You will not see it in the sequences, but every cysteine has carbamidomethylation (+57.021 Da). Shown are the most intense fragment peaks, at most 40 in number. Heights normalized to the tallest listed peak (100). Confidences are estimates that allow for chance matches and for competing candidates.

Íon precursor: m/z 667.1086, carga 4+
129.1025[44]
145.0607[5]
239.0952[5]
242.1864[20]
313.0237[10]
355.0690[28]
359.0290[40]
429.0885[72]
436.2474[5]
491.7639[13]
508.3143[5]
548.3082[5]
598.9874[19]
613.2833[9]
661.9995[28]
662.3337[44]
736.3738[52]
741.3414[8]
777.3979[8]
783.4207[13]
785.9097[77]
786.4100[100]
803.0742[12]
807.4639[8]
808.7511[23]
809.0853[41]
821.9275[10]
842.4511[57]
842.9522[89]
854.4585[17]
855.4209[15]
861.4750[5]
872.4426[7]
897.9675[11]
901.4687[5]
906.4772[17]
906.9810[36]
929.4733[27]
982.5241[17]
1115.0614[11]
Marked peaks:
ion	m/z
y13 2+ M+1	786.41
y14 2+ M+1	842.95
y13 2+	785.91
y14 2+	842.45
y12 2+	736.37
y1-H2O	129.10
y21 3+ M+1	809.09
y15 2+ M+1	906.98
y21 3+	808.75
b2	242.19
b8	854.46
y15 2+	906.48
b9	982.52
b7	783.42
b9 2+	491.76
y15-NH3 2+	897.97
PVTDEA internal	613.28
y13-NH3 2+	777.40
y7	807.46
y4	508.31
b10 2+	548.31
Top hit: IKPVTDEAQLVYRDETGELFLTK - probable
Modifications: none
Elemental formula: C120H193N29O39
Precursor error: +1.6 ppm
Matched intensity: 65%
Source protein: EF-hand calcium-binding domain-containing protein 7 (EFCAB7, A8K855)

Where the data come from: Material from Homo sapiens was analysed. Peptides were generated by digestion with trypsin. Precursors were fragmented using HCD.